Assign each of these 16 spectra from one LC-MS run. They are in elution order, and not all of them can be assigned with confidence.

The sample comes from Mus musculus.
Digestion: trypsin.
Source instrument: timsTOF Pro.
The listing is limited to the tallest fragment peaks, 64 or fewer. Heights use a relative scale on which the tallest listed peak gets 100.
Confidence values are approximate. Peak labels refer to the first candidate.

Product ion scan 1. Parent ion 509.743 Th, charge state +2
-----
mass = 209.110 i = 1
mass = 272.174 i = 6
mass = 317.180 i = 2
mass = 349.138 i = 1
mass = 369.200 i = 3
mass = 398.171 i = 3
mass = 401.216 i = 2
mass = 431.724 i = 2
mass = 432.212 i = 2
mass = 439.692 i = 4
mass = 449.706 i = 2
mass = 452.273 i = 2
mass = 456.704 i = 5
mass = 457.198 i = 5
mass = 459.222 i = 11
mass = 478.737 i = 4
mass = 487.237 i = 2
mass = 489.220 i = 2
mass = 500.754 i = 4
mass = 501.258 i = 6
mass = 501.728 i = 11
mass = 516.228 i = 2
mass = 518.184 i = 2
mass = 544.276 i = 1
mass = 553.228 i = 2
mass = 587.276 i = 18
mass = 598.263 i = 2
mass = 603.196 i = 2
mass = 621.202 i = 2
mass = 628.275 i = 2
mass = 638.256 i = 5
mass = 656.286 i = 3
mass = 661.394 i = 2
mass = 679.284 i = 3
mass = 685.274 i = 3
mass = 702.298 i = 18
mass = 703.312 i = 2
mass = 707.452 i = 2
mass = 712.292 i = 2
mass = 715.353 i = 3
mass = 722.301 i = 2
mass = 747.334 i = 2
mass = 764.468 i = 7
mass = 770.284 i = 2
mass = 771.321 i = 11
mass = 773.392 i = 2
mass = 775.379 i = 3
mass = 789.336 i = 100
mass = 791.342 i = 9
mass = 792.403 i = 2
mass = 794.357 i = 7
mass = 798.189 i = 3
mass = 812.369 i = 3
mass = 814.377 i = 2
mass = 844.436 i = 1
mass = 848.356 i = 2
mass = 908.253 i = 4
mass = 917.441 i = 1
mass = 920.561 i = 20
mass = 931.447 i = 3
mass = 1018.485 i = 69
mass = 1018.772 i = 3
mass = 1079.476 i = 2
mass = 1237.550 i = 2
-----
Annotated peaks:
- 272.174: y2
- 317.180: b3
- 401.216: y3
- 432.212: b4
- 459.222: y8²⁺
- 587.276: y5
- 685.274: y6-NH3
- 702.298: y6
- 771.321: y7-H2O
- 789.336: y7
- 917.441: y8
- 1018.485: parent
Rank 1: TKSN[+0.9840]GEEPR [almost certain, 99%]
Monoisotopic mass: 1017.4727 Da; Share of listed intensity explained: 59%; Observed mass: 1017.471 Da

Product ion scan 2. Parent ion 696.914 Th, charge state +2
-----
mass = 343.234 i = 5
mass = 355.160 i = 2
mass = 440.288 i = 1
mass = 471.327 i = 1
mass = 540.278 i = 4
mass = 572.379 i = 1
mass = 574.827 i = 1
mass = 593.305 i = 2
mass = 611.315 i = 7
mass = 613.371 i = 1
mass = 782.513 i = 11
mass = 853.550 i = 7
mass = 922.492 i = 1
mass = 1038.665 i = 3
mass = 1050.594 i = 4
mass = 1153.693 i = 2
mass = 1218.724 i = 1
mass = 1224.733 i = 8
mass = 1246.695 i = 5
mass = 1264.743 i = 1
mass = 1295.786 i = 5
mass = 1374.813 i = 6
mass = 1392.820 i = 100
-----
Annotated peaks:
- 343.234: y3
- 355.160: b4
- 440.288: internal PLTK
- 471.327: y4
- 540.278: b6
- 572.379: y5
- 593.305: b7-H2O
- 611.315: b7
- 782.513: y7
- 853.550: y8
- 922.492: b10
- 1038.665: y10
- 1050.594: b11
- 1153.693: y11
- 1224.733: y12
- 1392.820: parent
Rank 1: PAADGKAPLTKPVK [almost certain, 99%]
Monoisotopic mass: 1391.8136 Da; Share of listed intensity explained: 88%; Observed mass: 1391.813 Da

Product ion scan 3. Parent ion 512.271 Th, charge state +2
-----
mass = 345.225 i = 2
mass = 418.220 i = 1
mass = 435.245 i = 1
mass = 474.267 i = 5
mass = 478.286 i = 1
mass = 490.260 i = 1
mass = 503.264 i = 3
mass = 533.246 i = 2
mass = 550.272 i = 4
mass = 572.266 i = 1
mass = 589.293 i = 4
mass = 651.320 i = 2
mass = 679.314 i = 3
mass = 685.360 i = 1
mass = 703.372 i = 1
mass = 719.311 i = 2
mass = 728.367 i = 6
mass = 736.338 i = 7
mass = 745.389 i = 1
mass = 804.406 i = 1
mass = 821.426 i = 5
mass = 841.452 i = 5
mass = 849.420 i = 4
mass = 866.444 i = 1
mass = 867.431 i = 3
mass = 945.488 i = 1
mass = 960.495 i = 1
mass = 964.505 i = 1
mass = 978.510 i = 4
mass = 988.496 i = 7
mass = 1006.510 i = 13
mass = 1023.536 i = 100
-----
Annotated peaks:
- 345.225: y3
- 418.220: b3-NH3
- 435.245: b3
- 474.267: y4
- 503.264: parent-H2O²⁺
- 533.246: b4-NH3
- 550.272: b4
- 572.266: y5-NH3
- 589.293: y5
- 651.320: a5
- 679.314: b5
- 719.311: b6-NH3
- 728.367: y6-NH3
- 736.338: b6
- 745.389: y6
- 821.426: a7
- 841.452: y7-NH3
- 849.420: b7
- 1023.536: parent
Rank 1: [+27.9949]-HLRDEGLR [highly likely, 90%]
Monoisotopic mass: 1022.5257 Da; Share of listed intensity explained: 81%; Observed mass: 1022.527 Da

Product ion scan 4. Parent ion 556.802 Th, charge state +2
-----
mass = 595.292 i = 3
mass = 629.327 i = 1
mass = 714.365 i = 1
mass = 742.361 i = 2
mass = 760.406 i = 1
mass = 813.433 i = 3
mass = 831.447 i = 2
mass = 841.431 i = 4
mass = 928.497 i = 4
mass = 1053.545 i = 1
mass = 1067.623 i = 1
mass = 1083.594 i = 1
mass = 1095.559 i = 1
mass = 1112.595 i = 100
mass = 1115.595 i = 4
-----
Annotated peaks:
- 595.292: b5
- 714.365: a6
- 742.361: b6
- 760.406: y6
- 813.433: a7
- 831.447: y7
- 841.431: b7
- 928.497: y8
- 1112.595: parent
Rank 1: [+27.9949]-RPANQFVPR [less likely, 35%]
Observed mass: 1111.589 Da

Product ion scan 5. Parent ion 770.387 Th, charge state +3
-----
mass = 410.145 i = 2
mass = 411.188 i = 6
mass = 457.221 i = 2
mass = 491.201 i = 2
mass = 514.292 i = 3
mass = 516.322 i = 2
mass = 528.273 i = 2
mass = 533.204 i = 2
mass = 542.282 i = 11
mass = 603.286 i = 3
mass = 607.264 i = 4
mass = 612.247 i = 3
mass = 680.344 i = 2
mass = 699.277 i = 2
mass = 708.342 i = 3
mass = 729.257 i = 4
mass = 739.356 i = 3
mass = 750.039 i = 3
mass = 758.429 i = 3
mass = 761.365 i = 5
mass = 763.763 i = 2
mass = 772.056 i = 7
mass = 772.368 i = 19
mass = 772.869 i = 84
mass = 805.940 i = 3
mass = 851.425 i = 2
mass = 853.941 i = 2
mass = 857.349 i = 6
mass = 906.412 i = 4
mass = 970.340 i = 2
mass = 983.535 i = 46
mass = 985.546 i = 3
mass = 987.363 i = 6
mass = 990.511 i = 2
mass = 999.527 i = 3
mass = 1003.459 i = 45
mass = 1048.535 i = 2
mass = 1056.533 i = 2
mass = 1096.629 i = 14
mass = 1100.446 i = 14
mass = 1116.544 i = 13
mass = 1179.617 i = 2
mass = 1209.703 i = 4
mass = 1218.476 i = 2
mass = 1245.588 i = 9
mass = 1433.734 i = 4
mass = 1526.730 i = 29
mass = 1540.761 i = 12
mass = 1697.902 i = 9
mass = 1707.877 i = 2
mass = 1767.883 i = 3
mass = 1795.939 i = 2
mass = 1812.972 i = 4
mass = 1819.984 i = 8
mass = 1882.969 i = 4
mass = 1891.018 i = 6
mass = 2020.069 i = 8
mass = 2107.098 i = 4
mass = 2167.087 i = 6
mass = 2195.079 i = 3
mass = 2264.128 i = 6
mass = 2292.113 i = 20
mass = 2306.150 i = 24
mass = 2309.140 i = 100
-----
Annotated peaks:
- 516.322: y4
- 612.247: b6
- 699.277: b7
- 758.429: y6
- 805.940: y13²⁺
- 970.340: b9-NH3
- 983.535: y8
- 987.363: b9
- 990.511: y17-H2O²⁺
- 999.527: y17²⁺
- 1056.533: y18²⁺
- 1096.629: y9
- 1100.446: b10
- 1209.703: y10
- 1697.902: y14
- 1882.969: y16
- 2195.079: y19
- 2309.140: parent
Rank 1: NT[-18.0106]NDANSC[+57.0215]QIIIPQNQVNRK [more likely than not, 70%] / NTND[-18.0106]ANSC[+57.0215]QIIIPQNQVNRK [less likely, 15%]
Observed mass: 2308.139 Da

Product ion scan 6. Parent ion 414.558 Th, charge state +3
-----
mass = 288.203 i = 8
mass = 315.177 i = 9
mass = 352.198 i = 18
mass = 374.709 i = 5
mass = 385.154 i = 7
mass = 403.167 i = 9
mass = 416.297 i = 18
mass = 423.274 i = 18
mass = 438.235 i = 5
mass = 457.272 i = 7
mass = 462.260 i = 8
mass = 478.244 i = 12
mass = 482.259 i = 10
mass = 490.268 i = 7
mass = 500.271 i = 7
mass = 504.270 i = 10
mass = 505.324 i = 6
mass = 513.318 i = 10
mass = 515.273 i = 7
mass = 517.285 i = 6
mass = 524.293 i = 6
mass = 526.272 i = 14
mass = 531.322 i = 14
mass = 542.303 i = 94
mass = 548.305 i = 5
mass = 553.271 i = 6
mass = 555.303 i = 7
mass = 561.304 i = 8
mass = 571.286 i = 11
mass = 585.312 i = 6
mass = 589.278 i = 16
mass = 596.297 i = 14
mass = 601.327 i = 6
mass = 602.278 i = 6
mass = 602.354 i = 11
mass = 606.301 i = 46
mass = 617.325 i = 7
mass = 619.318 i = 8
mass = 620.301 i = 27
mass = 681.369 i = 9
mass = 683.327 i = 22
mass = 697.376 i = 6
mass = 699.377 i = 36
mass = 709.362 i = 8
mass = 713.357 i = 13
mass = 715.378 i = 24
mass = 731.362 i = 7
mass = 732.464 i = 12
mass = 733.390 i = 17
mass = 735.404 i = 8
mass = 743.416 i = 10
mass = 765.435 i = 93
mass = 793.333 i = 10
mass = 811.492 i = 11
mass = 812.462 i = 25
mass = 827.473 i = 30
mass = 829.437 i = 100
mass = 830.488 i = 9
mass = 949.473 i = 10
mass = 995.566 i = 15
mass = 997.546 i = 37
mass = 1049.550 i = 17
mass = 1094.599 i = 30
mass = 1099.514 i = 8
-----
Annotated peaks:
- 416.297: y3
- 462.260: y8-NH3²⁺
- 490.268: y9-H2O²⁺
- 513.318: y4-H2O
- 526.272: b5-NH3
- 531.322: y4
- 602.354: y5
- 681.369: y6-H2O
- 699.377: y6
- 812.462: y7
- 997.546: y9
- 1094.599: y10
Rank 1: FPGQLN[-17.0265]ADLRK [more likely than not, 75%]
Observed mass: 1240.652 Da

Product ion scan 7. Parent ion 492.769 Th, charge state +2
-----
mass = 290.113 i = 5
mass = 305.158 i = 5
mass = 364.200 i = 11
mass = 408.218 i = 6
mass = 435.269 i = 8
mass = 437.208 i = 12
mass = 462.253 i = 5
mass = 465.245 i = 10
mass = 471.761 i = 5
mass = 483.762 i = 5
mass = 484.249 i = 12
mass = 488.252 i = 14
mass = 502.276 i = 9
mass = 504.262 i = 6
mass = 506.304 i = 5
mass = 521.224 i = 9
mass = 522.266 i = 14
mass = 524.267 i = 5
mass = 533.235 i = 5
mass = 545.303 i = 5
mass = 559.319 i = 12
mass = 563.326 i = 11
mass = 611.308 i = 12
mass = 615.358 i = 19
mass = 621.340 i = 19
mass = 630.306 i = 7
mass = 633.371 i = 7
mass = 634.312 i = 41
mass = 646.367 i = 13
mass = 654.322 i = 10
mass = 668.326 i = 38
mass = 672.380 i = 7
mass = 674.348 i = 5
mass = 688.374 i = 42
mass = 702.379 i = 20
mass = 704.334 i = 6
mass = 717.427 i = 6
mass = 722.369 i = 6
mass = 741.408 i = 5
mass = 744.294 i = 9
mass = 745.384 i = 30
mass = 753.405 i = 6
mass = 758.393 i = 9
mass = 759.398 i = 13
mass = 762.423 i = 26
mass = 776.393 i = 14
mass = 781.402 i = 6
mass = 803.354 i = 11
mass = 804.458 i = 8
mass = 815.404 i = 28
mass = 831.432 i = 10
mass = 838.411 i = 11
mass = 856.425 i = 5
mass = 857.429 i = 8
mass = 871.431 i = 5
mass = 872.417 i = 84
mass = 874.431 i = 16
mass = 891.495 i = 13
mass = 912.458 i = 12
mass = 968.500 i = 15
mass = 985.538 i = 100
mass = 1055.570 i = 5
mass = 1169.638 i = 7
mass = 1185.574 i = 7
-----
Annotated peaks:
- 364.200: b3
- 408.218: y4
- 483.762: parent-H2O²⁺
- 484.249: parent-NH3²⁺
- 522.266: y5
- 621.340: y6
- 753.405: a7
- 758.393: y7
- 781.402: b7
- 838.411: b8
Rank 1: [+27.9949]-VVHVNGFGK [less likely, 30%]
Observed mass: 983.523 Da

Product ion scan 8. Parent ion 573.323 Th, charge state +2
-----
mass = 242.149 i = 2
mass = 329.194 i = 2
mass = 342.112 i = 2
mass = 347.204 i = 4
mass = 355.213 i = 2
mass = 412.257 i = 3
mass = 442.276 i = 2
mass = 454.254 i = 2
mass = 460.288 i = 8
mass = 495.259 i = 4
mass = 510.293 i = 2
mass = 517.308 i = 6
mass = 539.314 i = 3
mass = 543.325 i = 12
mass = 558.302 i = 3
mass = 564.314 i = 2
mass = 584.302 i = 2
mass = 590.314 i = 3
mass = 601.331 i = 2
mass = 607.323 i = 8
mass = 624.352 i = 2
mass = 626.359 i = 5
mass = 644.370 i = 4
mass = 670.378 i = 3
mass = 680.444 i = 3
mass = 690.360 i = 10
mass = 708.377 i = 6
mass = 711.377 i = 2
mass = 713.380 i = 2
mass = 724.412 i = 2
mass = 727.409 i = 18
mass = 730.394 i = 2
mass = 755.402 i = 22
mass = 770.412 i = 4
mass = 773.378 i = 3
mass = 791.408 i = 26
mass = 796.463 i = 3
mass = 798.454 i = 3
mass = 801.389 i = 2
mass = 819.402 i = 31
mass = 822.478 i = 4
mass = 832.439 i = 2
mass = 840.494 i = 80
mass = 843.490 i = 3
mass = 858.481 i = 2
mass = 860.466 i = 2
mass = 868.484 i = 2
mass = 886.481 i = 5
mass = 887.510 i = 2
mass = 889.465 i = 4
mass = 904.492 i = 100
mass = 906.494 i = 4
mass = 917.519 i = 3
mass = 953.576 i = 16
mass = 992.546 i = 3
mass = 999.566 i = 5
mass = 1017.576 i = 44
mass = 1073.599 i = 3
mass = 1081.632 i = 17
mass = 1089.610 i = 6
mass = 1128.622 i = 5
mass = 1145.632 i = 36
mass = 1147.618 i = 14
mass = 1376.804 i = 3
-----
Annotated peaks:
- 242.149: b3
- 329.194: y3-H2O
- 347.204: y3
- 442.276: y4-H2O
- 460.288: y4
- 539.314: b6
- 543.325: y5-CH4SO
- 564.314: parent-H2O²⁺
- 607.323: y5
- 644.370: y6-CH4SO
- 690.360: y6-H2O
- 708.377: y6
- 727.409: y7-CH4SO
- 791.408: y7
- 840.494: y8-CH4SO
- 886.481: y8-H2O
- 904.492: y8
- 953.576: y9-CH4SO
- 999.566: y9-H2O
- 1017.576: y9
- 1145.632: parent
Rank 1: GAILT[-18.0106]TM[+15.9949]LATR [about even, 60%] / GAILTT[-18.0106]M[+15.9949]LATR [less likely, 30%]
Observed mass: 1144.631 Da

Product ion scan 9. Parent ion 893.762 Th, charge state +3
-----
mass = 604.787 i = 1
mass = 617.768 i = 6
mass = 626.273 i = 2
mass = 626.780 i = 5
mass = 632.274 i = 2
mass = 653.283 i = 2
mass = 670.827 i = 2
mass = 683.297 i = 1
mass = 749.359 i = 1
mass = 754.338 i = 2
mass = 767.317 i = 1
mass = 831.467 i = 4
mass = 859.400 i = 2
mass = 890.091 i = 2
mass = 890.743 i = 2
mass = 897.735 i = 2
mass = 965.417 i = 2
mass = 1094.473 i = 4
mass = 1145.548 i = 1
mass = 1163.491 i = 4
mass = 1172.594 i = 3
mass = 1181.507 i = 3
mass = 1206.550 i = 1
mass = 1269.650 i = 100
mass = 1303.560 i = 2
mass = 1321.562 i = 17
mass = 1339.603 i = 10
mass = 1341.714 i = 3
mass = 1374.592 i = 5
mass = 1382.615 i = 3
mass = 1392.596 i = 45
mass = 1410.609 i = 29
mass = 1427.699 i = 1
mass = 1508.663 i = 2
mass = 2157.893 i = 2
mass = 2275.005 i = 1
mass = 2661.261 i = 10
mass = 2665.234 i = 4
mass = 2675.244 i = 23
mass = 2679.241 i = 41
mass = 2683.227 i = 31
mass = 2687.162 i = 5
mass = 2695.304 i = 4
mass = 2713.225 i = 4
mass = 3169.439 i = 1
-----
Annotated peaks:
- 617.768: b13-H2O²⁺
- 626.780: b13²⁺
- 754.338: b16²⁺
- 831.467: y7
- 965.417: b10
- 1094.473: b11
- 1163.491: b12-H2O
- 1172.594: y10
- 1181.507: b12
- 1269.650: y11
- 1321.562: b14-H2O
- 1382.615: a15
- 1392.596: b15-H2O
- 1410.609: b15
- 1427.699: y13
- 2679.241: parent
Rank 1: AGD[-18.0106]GRPC[+57.0215]PTAESASAPPEDPNVNFLK [less likely, 20%] / AGDGRPC[+57.0215]PT[-18.0106]AESASAPPEDPNVNFLK [less likely, 15%]
Observed mass: 2678.264 Da

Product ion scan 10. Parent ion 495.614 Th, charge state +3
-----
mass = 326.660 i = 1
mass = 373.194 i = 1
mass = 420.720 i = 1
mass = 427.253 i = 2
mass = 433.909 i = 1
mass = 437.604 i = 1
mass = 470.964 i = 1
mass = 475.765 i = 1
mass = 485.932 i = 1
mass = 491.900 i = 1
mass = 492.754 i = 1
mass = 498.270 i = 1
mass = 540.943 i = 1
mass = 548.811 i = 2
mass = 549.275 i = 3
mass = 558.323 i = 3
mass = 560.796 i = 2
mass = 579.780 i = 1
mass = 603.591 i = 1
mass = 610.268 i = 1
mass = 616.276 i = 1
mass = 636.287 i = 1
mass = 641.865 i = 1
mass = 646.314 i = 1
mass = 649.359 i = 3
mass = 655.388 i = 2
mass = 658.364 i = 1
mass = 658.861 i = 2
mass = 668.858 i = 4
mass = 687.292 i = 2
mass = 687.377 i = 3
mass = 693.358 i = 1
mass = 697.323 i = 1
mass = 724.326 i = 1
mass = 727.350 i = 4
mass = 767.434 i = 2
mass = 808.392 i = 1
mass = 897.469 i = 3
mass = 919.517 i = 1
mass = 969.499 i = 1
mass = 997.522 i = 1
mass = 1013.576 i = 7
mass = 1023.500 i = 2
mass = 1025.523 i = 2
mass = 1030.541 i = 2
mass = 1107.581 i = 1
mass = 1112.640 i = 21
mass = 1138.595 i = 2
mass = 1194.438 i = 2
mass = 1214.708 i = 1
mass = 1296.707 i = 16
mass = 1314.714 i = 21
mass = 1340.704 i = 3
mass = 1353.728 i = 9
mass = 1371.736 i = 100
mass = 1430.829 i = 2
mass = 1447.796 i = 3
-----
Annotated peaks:
- 420.720: b7²⁺
- 560.796: b10-H2O²⁺
- 1013.576: y9
- 1112.640: y10
- 1138.595: b10
- 1296.707: y11-H2O
- 1314.714: y11
- 1353.728: y12-H2O
- 1371.736: y12
Rank 1: LGW[+15.9949]VRPDLGQLSK [about even, 60%]
Observed mass: 1483.820 Da

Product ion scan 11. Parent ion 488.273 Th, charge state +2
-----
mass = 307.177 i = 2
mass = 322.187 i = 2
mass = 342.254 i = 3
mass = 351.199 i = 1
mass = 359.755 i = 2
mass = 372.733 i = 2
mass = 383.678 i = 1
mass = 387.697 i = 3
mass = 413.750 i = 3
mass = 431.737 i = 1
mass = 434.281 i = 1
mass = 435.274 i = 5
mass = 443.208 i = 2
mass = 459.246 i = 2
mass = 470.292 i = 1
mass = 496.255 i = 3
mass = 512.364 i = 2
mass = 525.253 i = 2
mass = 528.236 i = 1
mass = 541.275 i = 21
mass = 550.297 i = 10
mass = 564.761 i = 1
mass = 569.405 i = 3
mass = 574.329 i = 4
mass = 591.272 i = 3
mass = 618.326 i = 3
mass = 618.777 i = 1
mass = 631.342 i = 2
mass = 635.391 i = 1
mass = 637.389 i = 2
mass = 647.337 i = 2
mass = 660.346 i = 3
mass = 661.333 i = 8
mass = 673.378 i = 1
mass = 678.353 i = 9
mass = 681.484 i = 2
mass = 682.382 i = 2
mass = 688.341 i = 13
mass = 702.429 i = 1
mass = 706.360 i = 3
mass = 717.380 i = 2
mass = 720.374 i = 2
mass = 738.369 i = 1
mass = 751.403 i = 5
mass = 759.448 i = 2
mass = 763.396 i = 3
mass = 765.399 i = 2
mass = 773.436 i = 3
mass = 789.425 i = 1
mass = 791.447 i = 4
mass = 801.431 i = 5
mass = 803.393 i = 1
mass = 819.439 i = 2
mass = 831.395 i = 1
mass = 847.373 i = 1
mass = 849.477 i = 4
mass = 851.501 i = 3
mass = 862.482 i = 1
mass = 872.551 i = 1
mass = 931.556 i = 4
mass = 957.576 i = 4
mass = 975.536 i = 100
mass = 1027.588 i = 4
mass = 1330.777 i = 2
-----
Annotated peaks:
- 435.274: y3
- 541.275: b4
- 550.297: y4
- 660.346: y5-H2O
- 661.333: y5-NH3
- 678.353: y5
- 688.341: b5
- 773.436: y6-H2O
- 791.447: y6
- 801.431: b6
- 975.536: parent
Rank 1: [+27.9949]-RLQDFLR [more likely than not, 80%]
Observed mass: 974.531 Da

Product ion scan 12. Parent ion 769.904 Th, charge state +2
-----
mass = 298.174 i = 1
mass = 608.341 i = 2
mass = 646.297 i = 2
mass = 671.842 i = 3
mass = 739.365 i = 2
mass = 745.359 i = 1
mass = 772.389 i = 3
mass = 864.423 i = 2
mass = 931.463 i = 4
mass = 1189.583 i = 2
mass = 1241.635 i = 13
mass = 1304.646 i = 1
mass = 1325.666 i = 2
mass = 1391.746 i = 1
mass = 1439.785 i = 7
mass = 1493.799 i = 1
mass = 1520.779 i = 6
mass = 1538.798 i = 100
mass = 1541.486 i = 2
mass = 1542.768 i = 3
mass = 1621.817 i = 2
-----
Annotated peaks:
- 298.174: b3
- 608.341: b6
- 646.297: y5
- 671.842: y12²⁺
- 745.359: y6
- 931.463: y8
- 1241.635: y11
- 1325.666: y12-NH3
- 1538.798: parent
Rank 1: VPTPNVSVVD[-18.0106]LTC[+57.0215]R [less likely, 20%] / VPTPNVSVVDLT[-18.0106]C[+57.0215]R [less likely, 20%]
Observed mass: 1537.793 Da

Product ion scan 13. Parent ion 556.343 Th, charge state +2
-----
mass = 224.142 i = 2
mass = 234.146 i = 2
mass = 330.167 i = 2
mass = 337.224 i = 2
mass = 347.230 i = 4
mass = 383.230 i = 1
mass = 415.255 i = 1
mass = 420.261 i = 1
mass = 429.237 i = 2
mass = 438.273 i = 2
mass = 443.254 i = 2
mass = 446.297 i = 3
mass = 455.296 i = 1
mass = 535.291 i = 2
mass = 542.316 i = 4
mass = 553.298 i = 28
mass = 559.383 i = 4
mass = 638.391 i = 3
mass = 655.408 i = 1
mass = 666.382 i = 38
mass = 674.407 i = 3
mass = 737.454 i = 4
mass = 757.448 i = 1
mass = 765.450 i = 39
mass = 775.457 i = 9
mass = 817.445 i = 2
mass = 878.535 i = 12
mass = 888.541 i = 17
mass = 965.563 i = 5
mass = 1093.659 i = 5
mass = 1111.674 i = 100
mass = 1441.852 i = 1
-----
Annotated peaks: -
Rank 1: no peptide assigned
Observed mass: 1110.671 Da

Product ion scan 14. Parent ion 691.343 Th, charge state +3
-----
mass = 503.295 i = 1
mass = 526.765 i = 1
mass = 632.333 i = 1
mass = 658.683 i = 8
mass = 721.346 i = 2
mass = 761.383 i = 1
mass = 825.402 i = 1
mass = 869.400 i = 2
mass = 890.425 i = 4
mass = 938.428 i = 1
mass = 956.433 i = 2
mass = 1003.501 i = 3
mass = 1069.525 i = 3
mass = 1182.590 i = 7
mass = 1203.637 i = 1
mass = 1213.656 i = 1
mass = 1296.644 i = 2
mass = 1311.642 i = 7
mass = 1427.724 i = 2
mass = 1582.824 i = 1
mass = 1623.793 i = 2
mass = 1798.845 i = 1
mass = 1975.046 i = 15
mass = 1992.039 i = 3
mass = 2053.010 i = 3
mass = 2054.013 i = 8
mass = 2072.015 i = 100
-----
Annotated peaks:
- 503.295: y4
- 632.333: y5
- 658.683: parent-H3PO4³⁺
- 761.383: y6
- 869.400: b6
- 890.425: y7
- 938.428: b7-H2O
- 956.433: b7
- 1003.501: y8
- 1069.525: b8
- 1182.590: b9
- 1203.637: y10
- 1213.656: b10-H3PO4
- 1311.642: b10
- 1427.724: y12-H2O
- 1798.845: b14
- 2072.015: parent
Rank 1: RRFS[+79.9663]IESLLEEETQVR [less likely, 35%]
Observed mass: 2071.007 Da

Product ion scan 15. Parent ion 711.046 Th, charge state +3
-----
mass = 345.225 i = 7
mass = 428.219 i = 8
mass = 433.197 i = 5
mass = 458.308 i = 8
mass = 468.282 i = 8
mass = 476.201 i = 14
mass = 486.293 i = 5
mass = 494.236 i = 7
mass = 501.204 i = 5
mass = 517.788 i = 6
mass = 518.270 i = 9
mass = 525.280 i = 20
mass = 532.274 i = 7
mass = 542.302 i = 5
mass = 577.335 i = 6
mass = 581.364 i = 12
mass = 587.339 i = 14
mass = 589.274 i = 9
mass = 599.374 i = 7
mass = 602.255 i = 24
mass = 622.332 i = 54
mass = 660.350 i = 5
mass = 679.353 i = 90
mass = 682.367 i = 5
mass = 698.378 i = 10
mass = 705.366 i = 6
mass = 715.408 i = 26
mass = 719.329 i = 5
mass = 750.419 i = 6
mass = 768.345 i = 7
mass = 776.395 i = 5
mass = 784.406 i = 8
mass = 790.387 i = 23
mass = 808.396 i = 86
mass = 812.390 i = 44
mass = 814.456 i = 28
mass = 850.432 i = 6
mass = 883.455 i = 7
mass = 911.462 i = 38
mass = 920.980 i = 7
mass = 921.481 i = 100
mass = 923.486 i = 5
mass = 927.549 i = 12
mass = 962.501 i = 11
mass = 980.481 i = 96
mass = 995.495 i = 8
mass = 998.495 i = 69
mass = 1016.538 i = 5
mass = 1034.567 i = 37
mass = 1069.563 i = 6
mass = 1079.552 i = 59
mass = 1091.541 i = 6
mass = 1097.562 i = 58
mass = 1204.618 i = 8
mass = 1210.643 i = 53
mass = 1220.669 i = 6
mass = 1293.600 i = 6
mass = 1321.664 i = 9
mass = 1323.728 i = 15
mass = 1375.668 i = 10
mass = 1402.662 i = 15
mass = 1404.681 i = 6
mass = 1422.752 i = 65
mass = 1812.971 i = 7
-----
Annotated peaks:
- 501.204: b4
- 517.788: y10²⁺
- 525.280: y5
- 602.255: b5
- 622.332: y6
- 679.353: y7
- 705.366: parent-NH3³⁺
- 790.387: y8-H2O
- 808.396: y8
- 812.390: b7
- 911.462: b8
- 920.980: b17²⁺
- 921.481: y9
- 980.481: b9-H2O
- 998.495: b9
- 1034.567: y10
- 1069.563: a10
- 1079.552: b10-H2O
- 1097.562: b10
- 1210.643: b11
- 1220.669: y12
- 1323.728: b12
Rank 1: [+27.9949]-NSDRTPLVSVLLEGPPHSGK [more likely than not, 70%] / NS[+27.9949]DRTPLVSVLLEGPPHSGK [less likely, 5%]
Observed mass: 2130.116 Da

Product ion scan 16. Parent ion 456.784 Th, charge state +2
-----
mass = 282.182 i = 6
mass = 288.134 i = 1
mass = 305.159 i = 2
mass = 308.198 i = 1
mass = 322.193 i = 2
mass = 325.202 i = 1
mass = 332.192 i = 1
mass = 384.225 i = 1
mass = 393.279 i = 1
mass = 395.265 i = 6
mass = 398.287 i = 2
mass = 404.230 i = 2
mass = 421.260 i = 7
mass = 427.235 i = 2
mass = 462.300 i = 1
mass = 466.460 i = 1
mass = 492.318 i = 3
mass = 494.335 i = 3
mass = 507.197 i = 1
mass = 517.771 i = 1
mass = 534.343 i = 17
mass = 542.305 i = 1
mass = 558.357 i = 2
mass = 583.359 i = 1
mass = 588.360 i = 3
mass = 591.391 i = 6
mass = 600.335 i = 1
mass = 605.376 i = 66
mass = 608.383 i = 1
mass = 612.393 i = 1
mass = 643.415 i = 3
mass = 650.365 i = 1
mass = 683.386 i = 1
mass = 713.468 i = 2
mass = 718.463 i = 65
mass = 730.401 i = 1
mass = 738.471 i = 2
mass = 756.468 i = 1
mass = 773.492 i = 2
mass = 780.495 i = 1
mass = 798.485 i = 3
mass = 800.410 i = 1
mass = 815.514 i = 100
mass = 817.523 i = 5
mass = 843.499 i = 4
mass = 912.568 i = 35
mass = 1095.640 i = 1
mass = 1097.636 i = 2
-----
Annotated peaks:
- 282.182: internal PLA
- 305.159: y2-NH3
- 308.198: b3
- 322.193: y2
- 395.265: internal PLAL
- 404.230: y3-NH3
- 421.260: y3
- 492.318: b5
- 494.335: internal PLALV
- 534.343: y4
- 588.360: y5-NH3
- 591.391: b6
- 605.376: y5
- 718.463: y6
- 798.485: y7-NH3
- 815.514: y7
- 912.568: parent
Rank 1: PPLALVFR [almost certain, 99%]
Monoisotopic mass: 911.5593 Da; Share of listed intensity explained: 86%; Observed mass: 911.553 Da